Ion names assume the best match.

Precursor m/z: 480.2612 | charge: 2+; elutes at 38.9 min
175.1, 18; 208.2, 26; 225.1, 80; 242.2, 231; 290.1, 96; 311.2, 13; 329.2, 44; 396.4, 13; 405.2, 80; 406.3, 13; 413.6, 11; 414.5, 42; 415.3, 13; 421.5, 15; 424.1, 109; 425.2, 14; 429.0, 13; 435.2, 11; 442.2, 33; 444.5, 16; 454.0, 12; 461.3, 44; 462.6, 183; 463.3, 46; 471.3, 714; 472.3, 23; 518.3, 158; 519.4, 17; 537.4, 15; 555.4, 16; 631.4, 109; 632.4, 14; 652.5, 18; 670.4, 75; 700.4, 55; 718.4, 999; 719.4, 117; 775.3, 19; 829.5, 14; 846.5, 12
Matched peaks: {"175.1": "y(1) +R", "290.1": "y(2) +D", "405.2": "y(3) +D", "518.3": "y(4) +L", "631.4": "y(5) +I", "718.4": "y(6) +S", "424.1": "y(7)^2 +Q", "242.2": "b(2) +LQ", "329.2": "b(3) +S", "442.2": "b(4) +I", "555.4": "b(5) +L", "670.4": "b(6) +D", "700.4": "y(6)-H2O", "225.1": "b(2)-NH3", "471.3": "p-H2O^2", "406.3": "y(3) iso1", "519.4": "y(4) iso1", "632.4": "y(5) iso1", "719.4": "y(6) iso1"}
Best match: LQSILDDR, firm
Mods: none; Calculated monoisotopic mass: 958.5084 Da; Share of listed intensity explained: 84%; Backbone bonds with an ion: 7 of 7; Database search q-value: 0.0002; Protein: Dihydroxyacetone kinase subunit DhaK (dhaK, A0A8T5CY34)

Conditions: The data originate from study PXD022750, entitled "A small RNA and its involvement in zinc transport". The sample was taken from Haloferax volcanii. The sample: strain: H66; genotype: wild type; material: cells; extract: cytosolic fraction; medium: Hv-Ca medium with uracil; time: exponential phase (OD650 0.6-0.74). enzyme=trypsin. Setup: LTQ Orbitrap Velos, CID. Fragment tolerance: 0.5 m/z.